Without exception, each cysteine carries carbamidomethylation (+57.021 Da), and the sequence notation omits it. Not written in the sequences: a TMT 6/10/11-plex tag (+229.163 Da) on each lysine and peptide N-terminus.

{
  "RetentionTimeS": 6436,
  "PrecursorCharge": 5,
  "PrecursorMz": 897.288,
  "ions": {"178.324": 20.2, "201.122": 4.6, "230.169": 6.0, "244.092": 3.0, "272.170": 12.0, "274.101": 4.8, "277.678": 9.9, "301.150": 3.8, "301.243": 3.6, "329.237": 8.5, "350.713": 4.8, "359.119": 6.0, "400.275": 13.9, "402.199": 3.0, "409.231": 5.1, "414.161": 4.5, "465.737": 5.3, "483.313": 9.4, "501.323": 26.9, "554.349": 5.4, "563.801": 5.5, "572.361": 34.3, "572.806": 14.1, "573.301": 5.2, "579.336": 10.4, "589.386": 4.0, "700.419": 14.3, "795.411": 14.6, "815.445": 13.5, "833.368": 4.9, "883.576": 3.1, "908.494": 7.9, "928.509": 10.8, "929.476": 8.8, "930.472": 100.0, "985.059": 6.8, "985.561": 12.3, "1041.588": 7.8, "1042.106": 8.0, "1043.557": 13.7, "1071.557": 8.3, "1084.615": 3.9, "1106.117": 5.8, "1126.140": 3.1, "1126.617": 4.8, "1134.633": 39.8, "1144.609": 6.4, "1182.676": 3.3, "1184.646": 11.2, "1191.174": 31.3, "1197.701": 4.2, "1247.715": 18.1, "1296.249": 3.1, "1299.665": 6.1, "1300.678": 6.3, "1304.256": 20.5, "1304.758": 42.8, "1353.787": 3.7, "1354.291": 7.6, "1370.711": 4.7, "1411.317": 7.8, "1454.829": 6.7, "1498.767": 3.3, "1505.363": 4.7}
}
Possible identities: {"VATAQDDITGDGTTSNVLIIGELLKQADLYISEGLHPR": "99%"}
Mods: only the fixed ones
Chemical formula: C191[13C]8H327N49[15N]2O65
Matched intensity: 81%
Bond coverage: 28 of 37
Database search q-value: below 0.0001
Species: Homo sapiens
Peak labels:
* 272.170 = y2
* 409.231 = y3
* 579.336 = y5
* 795.411 = y7
* 908.494 = y8
* 1071.557 = y9
* 1184.646 = y10
* 1299.665 = y11
* 1370.711 = y12
* 1498.767 = y13
* 928.509 = y14^2+
* 985.059 = y15^2+
* 1041.588 = y16^2+
* 1106.117 = y17^2+
* 1134.633 = y18^2+
* 1191.174 = y19^2+
* 1247.715 = y20^2+
* 1304.256 = y21^2+
* 1353.787 = y22^2+
* 329.237 = b1
* 400.275 = b2
* 501.323 = b3
* 572.361 = b4
* 700.419 = b5
* 815.445 = b6
* 930.472 = b7
* 1043.557 = b8
* 1144.609 = b9
* 483.313 = b3-H2O
* 554.349 = b4-H2O
* 301.243 = a1
* 201.122 = internal IS
* 244.092 = internal QD
* 274.101 = internal TGD
* 301.150 = internal TAQ
* 359.119 = internal QDD
* 402.199 = internal TSNV
* 230.169 = tag ion
* 985.561 = y15^2+ M+1
* 1300.678 = y11 M+1
* 1304.758 = y21^2+ M+1
* 1354.291 = y22^2+ M+1

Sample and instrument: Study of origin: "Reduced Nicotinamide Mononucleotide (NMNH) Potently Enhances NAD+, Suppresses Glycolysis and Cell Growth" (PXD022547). Origin (species): Homo sapiens. Sample conditions: material: cultured cells. Cleaved with trypsin. These are HCD spectra acquired on Orbitrap Fusion Lumos.